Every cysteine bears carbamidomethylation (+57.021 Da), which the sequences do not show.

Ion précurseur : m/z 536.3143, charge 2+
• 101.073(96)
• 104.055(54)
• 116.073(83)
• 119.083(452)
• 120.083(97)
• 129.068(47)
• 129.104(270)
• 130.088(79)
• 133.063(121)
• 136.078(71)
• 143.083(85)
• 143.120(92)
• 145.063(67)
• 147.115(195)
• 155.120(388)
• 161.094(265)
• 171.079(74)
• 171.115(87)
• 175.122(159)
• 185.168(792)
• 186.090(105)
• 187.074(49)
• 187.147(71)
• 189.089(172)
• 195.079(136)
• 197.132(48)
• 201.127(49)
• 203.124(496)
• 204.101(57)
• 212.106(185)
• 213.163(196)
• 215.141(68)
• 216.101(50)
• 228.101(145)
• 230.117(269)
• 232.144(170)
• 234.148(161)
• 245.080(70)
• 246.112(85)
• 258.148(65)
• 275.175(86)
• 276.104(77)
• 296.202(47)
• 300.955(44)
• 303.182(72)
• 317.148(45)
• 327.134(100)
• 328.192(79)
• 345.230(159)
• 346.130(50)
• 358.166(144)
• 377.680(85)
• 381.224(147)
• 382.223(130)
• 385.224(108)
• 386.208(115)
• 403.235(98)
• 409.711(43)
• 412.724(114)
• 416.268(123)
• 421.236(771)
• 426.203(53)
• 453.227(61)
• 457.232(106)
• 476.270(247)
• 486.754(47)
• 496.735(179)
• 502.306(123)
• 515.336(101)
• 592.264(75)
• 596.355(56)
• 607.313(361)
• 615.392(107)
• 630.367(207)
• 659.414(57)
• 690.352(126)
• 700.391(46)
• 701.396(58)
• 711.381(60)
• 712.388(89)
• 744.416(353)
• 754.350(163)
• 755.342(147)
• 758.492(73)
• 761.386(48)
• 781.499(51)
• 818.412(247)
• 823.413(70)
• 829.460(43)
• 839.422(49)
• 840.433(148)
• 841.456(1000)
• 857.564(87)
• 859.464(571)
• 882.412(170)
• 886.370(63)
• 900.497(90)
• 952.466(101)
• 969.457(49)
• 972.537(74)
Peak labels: y1+ +K (147.115); y2+ +Q (275.175); y3+ +Q (403.235); y4+ +V (502.306); y5+ +L (615.392); y7+ +DE (859.464); b2+ +VI (213.163); b3+ +D (328.192); b4+ +E (457.232); y1-H2O+ (129.104); y1-NH3+ (130.088); y2-NH3+ (258.148); y3-H2O+ (385.224); y3-NH3+ (386.208); y7-H2O+ (841.456); a2+ (185.168); internal-IDE (358.166); imm(Q) (101.073)
ID: VIDELVQQK, probability 99%
Calculated monoisotopic mass: 1070.5972 Da
Precursor error: +15.7 ppm
Intensity explained: 29%
Neutral mass: 1070.614 Da
Order not fixed by the main ion series: V1-I2
Probable second peptide in the scan: TSGAM[Oxidation]MMLGR [z=2] - y1+ (175.122); b2+ (189.089); y2+ (232.144); b3+ (246.112); b4+ (317.148); y3+ (345.230); y4+ (476.270); y5+ (607.313); y6+ (754.350); y8+ (882.412)

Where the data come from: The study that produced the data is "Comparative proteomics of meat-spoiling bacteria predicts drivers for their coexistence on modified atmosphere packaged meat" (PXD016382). Recorded for this sample: material: bacterial cells; medium: meat simulation medium; time: exponential growth phase. Digestion was done with trypsin. The instrument in this experiment was Q Exactive HF-X; ions were fragmented by HCD.